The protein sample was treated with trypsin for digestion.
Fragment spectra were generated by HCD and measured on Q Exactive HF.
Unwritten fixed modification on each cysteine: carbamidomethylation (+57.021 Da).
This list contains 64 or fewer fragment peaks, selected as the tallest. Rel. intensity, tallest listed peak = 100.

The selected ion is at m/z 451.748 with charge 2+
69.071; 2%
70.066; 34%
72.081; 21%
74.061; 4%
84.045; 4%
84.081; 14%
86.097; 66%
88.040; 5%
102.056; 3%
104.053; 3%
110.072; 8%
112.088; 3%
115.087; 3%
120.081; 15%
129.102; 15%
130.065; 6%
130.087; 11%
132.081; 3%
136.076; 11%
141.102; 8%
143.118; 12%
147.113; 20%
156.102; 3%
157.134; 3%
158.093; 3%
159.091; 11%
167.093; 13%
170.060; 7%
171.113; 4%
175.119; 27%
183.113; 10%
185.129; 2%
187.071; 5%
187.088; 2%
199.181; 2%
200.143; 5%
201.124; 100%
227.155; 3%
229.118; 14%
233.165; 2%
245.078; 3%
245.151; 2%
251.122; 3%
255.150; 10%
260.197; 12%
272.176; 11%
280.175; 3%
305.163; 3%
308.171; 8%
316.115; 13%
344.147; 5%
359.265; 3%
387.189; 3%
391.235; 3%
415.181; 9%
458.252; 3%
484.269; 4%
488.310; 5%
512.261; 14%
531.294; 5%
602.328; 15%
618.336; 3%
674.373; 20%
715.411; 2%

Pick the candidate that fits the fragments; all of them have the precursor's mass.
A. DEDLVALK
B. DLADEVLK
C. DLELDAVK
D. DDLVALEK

B fits best. Matched b and y ions: 3 for A, 7 for B, 3 for C and 3 for D.

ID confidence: 98%
Assignments: 72.081 (immonium V), 84.045 (immonium E-H2O), 84.081 (immonium K-NH3), 86.097 (immonium L/I), 88.040 (a1), 102.056 (immonium E), 129.102 (y1-H2O), 130.087 (y1-NH3), 147.113 (y1), 157.134 (int(LA-CO)), 185.129 (int(LA)), 187.071 (int(AD)), 201.124 (a2), 229.118 (b2), 245.078 (int(DE)), 260.197 (y2), 316.115 (int(ADE)), 344.147 (int(DEV)), 359.265 (y3), 387.189 (a4), 415.181 (b4), 488.310 (y4), 674.373 (y6)